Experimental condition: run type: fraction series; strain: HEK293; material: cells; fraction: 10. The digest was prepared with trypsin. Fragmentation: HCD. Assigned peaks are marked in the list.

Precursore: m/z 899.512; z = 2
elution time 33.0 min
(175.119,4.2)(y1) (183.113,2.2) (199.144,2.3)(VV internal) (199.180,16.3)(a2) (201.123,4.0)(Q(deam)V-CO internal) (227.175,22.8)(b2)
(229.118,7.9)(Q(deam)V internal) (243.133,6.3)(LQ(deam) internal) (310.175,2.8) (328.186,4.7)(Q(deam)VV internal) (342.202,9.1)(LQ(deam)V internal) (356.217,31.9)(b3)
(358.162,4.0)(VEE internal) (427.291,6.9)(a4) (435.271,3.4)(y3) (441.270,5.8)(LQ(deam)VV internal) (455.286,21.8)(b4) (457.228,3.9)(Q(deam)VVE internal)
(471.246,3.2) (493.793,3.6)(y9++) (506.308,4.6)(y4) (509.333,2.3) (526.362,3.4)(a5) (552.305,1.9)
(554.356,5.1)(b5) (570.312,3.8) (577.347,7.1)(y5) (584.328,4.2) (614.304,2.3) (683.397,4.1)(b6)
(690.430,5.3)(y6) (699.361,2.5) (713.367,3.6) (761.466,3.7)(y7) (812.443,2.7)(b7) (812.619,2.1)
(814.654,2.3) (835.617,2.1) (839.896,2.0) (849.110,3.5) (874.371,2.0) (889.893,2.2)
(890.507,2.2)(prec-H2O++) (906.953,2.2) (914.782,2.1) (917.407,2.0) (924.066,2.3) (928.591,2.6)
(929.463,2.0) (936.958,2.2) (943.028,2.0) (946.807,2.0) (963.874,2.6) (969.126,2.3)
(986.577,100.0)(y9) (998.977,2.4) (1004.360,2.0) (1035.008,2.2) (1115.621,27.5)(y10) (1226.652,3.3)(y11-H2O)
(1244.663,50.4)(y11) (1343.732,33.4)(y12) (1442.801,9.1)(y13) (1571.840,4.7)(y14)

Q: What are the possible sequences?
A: LLQ(deam)VVEEPQALAAFLR (confidence 99%)

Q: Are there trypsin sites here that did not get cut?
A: Missed sites: 0.